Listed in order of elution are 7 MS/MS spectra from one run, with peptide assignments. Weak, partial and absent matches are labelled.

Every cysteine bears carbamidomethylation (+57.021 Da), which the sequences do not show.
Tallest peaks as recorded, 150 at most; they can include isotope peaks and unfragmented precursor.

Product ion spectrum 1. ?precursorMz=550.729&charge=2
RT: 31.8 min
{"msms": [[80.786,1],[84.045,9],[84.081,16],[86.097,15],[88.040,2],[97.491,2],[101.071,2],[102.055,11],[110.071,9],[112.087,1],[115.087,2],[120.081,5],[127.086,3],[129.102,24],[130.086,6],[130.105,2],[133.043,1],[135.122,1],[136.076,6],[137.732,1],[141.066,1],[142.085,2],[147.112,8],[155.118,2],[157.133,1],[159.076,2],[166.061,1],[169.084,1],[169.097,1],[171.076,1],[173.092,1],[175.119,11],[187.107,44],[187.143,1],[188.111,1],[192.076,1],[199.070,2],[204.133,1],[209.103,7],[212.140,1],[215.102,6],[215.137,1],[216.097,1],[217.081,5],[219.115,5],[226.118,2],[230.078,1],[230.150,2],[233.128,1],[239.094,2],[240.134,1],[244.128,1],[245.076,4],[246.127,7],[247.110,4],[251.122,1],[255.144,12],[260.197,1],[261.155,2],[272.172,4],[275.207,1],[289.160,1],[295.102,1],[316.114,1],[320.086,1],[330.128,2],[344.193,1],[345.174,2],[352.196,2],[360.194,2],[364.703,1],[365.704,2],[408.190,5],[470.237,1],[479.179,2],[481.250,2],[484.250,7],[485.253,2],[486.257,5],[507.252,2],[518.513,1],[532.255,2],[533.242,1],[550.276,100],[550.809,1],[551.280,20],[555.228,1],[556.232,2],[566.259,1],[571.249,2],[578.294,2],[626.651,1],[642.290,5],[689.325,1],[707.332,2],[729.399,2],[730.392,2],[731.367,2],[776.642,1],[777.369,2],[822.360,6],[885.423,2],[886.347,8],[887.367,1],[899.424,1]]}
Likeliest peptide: DVDEAYM[+15.9949]NK
Estimated confidence: high
PTMs: oxidation on M7; Cleavages seen: 7 of 8
Marked peaks: y(1) (147.112) | y(2) (261.155) | y(3) (408.190) | y(4) (571.249) | y(5) (642.290) | b(2) (215.102) | b(3) (330.128) | y(1)-H2O (129.102) | y(1)-NH3 (130.086) | y(2)-NH3 (244.128) | y(3)-CH4SO (344.193) | y(4)-CH4SO (507.252) | y(5)-CH4SO (578.294) | y(6)-CH4SO (707.332) | y(7)-CH4SO (822.360) | a(1) (88.040) | a(2) (187.107) | internal-DEA (316.114) | internal-DEAY (479.179) | imm(E-H2O) (84.045) | imm(K-NH3) (84.081) | imm(E) (102.055) | imm(Y) (136.076) | y(1)-H2O isotope (130.105) | a(2) isotope (188.111)

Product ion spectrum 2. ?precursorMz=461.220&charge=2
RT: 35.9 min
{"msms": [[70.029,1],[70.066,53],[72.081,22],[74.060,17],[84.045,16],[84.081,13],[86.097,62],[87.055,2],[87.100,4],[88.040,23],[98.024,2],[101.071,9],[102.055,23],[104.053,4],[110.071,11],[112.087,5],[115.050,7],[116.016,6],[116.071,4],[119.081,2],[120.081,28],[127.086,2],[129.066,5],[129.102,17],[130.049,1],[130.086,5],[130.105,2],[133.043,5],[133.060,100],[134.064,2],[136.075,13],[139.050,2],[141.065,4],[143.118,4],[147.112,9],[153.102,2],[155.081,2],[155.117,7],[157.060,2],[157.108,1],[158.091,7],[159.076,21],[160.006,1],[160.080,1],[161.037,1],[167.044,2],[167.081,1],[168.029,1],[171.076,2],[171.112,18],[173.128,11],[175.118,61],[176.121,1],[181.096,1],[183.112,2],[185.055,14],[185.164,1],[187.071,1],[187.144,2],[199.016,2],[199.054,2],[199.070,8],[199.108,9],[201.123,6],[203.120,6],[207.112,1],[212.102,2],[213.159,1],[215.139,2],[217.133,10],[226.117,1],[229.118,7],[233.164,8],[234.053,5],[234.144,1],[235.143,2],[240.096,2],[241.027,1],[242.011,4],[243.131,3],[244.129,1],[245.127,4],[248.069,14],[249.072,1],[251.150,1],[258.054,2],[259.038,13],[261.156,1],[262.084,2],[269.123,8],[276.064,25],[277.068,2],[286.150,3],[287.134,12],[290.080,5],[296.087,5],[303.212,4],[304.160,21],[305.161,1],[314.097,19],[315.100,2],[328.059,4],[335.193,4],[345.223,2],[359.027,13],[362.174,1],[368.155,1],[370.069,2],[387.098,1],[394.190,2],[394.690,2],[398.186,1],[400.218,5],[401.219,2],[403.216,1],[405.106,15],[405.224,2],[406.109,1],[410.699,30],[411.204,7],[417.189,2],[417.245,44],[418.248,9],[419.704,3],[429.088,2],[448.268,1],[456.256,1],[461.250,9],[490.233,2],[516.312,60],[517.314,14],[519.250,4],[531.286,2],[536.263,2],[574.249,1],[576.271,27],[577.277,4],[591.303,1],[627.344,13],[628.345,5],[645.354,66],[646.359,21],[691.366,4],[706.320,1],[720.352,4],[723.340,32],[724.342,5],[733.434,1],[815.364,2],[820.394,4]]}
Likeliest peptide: TPLCDTSK
Estimated confidence: very low
Marked peaks: y(1) (147.112) | y(2) (234.144) | y(3) (335.193) | y(6) (723.340) | y(6) 2+ (362.174) | y(7) (820.394) | y(7) 2+ (410.699) | b(2) (199.108) | y(1)-H2O (129.102) | y(1)-NH3 (130.086) | y(6)-NH3 (706.320) | b(2)-H2O (181.096) | a(1) (74.060) | a(2) (171.112) | imm(P) (70.066) | imm(K-NH3) (84.081) | imm(L/I) (86.097) | imm(D) (88.040) | imm(C(cam)) (133.043) | imm(L/I) isotope (87.100) | y(1)-H2O isotope (130.105) | y(7) 2+ isotope (411.204) | y(6) isotope (724.342)

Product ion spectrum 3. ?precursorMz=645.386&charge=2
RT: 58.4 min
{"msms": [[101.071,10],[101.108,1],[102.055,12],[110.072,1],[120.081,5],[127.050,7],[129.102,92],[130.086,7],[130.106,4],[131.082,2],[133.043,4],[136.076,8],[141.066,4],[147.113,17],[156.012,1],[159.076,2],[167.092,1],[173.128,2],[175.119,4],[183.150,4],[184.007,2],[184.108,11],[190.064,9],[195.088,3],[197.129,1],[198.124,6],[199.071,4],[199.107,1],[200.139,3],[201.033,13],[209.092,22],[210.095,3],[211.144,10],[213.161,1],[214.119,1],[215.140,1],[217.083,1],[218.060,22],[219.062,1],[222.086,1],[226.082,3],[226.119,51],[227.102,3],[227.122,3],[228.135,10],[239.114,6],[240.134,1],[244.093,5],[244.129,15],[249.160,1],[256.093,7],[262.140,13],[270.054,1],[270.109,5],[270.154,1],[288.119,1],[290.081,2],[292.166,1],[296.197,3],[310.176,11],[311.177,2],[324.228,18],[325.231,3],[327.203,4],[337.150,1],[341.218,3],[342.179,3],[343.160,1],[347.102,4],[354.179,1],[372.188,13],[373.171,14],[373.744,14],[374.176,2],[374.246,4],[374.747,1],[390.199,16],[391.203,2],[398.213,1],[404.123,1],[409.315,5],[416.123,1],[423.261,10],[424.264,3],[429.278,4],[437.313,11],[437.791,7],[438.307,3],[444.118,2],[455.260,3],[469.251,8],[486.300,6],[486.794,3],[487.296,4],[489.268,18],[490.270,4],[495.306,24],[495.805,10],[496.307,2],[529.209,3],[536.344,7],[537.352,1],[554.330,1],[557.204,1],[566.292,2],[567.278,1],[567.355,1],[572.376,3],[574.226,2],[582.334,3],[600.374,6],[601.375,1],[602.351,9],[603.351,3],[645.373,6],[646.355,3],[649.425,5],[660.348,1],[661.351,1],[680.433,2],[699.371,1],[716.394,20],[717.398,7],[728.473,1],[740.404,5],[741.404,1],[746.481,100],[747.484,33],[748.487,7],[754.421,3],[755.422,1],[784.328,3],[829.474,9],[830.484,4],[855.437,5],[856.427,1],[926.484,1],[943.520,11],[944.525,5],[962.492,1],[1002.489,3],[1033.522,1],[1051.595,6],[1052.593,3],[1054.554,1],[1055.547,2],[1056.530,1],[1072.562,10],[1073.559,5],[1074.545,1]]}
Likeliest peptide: not identified
Several fragments fit a peptide of similar m/z: GCENLNLVQDK, charge 2, m/z 645.31; its peaks: y(1) (147.113) | b(2) (218.060) | y(2) (262.140) | b(3) (347.102) | y(3) (390.199) | y(4) (489.268) | b(5) (574.226) | y(5) (602.351) | y(6) (716.394) | y(7) (829.474) | y(8) (943.520) | y(9) (1072.562)

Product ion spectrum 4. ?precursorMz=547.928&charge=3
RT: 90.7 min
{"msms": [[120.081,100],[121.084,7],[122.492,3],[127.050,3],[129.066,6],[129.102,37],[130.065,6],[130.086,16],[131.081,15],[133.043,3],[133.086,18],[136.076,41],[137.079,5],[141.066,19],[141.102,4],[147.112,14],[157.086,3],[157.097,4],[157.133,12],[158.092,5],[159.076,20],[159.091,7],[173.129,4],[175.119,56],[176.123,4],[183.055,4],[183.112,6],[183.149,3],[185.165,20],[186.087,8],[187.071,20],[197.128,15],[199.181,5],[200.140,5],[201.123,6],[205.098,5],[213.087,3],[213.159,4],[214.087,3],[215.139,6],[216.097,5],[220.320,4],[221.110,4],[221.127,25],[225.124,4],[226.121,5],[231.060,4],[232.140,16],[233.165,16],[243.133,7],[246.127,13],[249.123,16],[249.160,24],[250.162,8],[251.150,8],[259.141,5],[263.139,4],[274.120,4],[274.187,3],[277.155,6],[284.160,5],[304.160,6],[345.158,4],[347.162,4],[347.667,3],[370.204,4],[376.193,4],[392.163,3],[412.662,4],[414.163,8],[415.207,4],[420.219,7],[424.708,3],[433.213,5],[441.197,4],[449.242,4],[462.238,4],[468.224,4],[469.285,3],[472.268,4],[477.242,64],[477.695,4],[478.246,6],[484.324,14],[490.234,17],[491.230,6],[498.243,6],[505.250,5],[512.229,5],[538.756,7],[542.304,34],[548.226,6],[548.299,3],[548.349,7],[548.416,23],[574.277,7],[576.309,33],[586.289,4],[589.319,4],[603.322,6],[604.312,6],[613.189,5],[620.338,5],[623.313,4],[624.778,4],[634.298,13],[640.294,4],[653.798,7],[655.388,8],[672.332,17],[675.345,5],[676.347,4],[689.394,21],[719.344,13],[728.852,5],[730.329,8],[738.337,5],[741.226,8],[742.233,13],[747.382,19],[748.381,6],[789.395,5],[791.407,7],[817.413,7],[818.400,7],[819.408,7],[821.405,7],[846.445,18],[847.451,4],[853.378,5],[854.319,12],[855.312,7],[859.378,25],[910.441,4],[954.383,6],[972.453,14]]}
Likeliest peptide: unidentified

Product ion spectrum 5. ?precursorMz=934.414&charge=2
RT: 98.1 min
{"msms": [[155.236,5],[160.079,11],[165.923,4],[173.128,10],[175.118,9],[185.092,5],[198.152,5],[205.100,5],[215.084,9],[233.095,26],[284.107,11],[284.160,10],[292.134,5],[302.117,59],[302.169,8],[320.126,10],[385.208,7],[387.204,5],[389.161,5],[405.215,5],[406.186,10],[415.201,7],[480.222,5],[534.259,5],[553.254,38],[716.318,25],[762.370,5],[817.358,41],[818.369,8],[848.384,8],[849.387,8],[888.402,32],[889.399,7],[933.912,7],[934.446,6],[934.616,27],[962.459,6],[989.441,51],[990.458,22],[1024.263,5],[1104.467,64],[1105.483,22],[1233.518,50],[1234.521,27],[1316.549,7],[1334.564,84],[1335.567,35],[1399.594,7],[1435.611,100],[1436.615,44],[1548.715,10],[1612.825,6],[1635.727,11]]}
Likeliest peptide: no reliable match

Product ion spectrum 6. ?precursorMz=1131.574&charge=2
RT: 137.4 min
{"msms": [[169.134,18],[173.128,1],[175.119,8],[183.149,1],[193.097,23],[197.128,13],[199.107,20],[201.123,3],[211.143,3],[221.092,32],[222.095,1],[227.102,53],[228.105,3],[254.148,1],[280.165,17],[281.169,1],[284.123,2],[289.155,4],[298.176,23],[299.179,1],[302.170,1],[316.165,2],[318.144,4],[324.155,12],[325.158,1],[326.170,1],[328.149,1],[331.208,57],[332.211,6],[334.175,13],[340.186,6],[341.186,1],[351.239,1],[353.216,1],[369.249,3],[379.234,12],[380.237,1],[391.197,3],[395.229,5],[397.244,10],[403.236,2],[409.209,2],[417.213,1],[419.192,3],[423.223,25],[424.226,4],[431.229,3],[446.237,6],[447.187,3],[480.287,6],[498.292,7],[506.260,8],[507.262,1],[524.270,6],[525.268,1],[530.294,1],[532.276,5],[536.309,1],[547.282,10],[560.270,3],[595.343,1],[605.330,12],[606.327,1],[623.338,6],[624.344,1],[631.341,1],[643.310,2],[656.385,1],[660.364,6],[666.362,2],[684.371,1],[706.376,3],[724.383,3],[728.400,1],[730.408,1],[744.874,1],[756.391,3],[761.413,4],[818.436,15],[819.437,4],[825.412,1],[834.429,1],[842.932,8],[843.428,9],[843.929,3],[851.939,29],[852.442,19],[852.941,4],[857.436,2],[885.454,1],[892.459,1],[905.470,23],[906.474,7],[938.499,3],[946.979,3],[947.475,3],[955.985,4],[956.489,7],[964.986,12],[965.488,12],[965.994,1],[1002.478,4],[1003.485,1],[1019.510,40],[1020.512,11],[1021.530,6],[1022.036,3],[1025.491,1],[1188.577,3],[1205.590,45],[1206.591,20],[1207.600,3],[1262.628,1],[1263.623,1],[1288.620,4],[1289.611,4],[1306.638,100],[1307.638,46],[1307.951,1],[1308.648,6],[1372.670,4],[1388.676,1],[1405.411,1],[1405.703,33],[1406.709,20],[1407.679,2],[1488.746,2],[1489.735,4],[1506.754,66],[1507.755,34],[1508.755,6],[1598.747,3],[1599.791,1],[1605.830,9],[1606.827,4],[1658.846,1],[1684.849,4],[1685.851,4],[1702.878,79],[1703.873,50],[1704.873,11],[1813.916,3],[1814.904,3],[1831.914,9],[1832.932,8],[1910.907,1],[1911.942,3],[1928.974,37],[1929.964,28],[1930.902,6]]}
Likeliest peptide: not identified

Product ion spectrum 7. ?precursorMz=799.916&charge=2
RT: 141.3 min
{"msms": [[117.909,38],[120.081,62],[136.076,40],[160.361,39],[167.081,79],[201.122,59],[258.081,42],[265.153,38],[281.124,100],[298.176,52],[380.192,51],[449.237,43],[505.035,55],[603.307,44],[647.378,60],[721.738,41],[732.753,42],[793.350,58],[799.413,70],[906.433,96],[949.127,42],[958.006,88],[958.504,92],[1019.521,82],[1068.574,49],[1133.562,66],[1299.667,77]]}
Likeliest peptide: LSVEIYDRREYR
Estimated confidence: low
Marked peaks: y(9) (1299.667) | b(2) (201.122) | imm(Y) (136.076)

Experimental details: Organism(s): Mus musculus. Sample details: strain: Pkd1 flox/flox; Pax8rtTA; TetOCre; material: primary kidney cell culture; extract: anti-Anks3 immunoprecipitate, 75 kDa gel band. The digest was prepared with trypsin. Acquisition instrument: Q Exactive Plus.